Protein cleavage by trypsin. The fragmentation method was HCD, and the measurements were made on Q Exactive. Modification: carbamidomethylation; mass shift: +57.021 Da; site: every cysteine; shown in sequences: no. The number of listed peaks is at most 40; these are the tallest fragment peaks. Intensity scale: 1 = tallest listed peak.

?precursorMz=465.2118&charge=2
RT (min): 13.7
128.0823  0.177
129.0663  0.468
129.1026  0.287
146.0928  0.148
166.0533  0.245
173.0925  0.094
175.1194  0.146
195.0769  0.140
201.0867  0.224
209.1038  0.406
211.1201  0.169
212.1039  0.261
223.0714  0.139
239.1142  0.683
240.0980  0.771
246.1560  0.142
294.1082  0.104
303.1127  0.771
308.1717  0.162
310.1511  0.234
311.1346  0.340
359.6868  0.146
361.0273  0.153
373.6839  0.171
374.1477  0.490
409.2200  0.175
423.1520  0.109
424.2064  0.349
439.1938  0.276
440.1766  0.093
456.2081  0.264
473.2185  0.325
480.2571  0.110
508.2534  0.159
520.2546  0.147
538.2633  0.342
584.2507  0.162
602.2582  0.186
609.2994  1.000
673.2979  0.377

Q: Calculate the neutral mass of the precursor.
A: 928.409 Da, obtained as 2 × (m/z − 1.00728).

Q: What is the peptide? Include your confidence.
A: QQAEVAHM(ox)
Confidence: almost certain, 99%
Close rivals: nothing close

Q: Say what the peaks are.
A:
166.0533	y1
173.0925	internal AE-CO
201.0867	internal AE
209.1038	internal AH
239.1142	b2-H2O
240.0980	b2-NH3
303.1127	y2
308.1717	internal VAH
310.1511	b3-H2O
311.1346	b3-NH3
373.6839	b7-H2O++
374.1477	y3
409.2200	y4-CH4SO
439.1938	b4-H2O
440.1766	b4-NH3
456.2081	precursor-H2O++
473.2185	y4
538.2633	b5-H2O
584.2507	y5-H2O
602.2582	y5
609.2994	b6-H2O
673.2979	y6

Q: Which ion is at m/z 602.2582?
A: Identity of m/z 602.2582: y5 - the last 5 residues (EVAHM), charge 1+.

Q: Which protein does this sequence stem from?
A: Phakinin (BFSP2, Q13515), residues 298 to 305.